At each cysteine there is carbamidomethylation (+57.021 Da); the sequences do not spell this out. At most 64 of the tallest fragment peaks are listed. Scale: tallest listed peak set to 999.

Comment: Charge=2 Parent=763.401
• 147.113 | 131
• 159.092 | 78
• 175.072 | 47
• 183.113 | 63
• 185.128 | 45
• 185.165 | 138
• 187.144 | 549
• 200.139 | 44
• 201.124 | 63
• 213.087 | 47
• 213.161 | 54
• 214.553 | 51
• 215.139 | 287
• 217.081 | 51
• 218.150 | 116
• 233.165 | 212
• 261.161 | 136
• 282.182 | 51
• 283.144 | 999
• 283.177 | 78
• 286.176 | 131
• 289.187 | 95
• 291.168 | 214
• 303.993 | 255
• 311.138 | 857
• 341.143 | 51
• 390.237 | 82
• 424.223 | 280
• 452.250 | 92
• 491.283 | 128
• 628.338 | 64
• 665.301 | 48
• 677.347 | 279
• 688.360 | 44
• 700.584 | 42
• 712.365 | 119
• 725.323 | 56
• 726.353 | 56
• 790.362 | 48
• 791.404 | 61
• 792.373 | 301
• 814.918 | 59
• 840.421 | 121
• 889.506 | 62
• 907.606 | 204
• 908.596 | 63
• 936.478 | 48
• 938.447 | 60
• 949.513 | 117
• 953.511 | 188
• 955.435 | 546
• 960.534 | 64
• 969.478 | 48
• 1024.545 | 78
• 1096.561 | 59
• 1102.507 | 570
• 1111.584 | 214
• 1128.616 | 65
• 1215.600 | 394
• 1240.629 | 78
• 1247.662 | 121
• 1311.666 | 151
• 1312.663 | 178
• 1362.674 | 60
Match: TLAESALQM(ox)LYAAK
Chance of being right: 0.99
Not ruled out: n/a
PTMs: oxidation on M9 | Formula: C67H112N16O22S | Share of listed intensity explained: 28% | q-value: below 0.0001 | Protein match: Talin 2 (TLN2, F1MQI1) | Protein positions: 1780-1793 | Neutral mass: 1524.787 Da | Stretches of unproven order: T1-L2, M9-L10
Labelled peaks:
187.144  a2
215.139  b2
1111.584  y10
953.511  y8
1312.663  y12 13C
1311.666  y12
147.113  y1
286.176  b3
1247.662  y12-CH4SO
840.421  y7
712.365  y6
218.150  y2
289.187  y3
452.250  y4
1240.629  y11
1024.545  y9
201.124  y2-NH3
1362.674  b13-NH3
936.478  y8-NH3
200.139  y2-H2O

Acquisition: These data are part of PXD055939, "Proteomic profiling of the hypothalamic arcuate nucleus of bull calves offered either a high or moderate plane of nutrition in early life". Derived from Bos taurus. The enzyme used for digestion was trypsin. Note that the data were acquired on Q Exactive HF with HCD fragmentation.